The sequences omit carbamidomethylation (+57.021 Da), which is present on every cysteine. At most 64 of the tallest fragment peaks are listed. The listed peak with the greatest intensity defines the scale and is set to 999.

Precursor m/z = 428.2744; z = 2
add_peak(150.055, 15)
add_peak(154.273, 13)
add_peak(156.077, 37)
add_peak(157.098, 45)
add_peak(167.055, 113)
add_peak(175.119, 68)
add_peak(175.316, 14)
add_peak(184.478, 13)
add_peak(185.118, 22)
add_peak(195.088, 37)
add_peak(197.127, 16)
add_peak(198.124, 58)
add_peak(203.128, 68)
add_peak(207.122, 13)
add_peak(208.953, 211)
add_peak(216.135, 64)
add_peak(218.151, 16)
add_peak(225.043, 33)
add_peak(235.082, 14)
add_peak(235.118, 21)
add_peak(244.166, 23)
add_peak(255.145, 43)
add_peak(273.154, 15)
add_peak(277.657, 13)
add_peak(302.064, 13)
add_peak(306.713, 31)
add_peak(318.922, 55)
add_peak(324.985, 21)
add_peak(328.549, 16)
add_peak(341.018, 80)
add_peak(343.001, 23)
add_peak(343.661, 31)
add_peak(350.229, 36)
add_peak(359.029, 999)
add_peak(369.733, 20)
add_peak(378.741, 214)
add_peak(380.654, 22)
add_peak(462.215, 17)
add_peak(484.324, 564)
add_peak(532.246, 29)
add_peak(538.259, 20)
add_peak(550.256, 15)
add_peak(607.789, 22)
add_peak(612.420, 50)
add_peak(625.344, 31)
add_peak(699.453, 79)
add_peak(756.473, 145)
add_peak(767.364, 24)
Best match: VGSKPVIR - 99%
Calculated monoisotopic mass: 854.5338 Da
Error: +0.5 ppm
Bonds covered: 5 of 7
From protein: Twitching mobility protein (pilU, O67906)
Residues: 21-28
Neutral mass: 854.534 Da
Stretches of unproven order: P5-I7
Peak annotations: y(4) = 484.324, y(7)++ = 378.741, y(7) = 756.473, y(6) = 699.453, y(1) = 175.119, a(3) = 216.135, y(5) = 612.420, b(2) = 157.098, GSK-H2O internal = 255.145, y(6)++ = 350.229, y(5)++ = 306.713, y(7)-H2O++ = 369.733, GSK internal = 273.154

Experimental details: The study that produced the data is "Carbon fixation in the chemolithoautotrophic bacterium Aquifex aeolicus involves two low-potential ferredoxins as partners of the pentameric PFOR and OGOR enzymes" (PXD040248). The sample originates from Aquifex aeolicus. Cells lysed, total soluble and membrane proteins solubilised in 5% SDS, trypsin digested on S-Trap micro columns; nano-LC C18 (EASY-spray) on Q Exactive Plus, top-10 data-dependent acquisition, Proteome Discoverer/Sequest search. Sample details: strain: VF5; material: cells; medium: SME mineral medium with thiosulfate under H2/CO2; time: late exponential phase; extract: total protein extract (5% SDS), S-Trap digestion. Digested with trypsin. Fragmentation was carried out by HCD.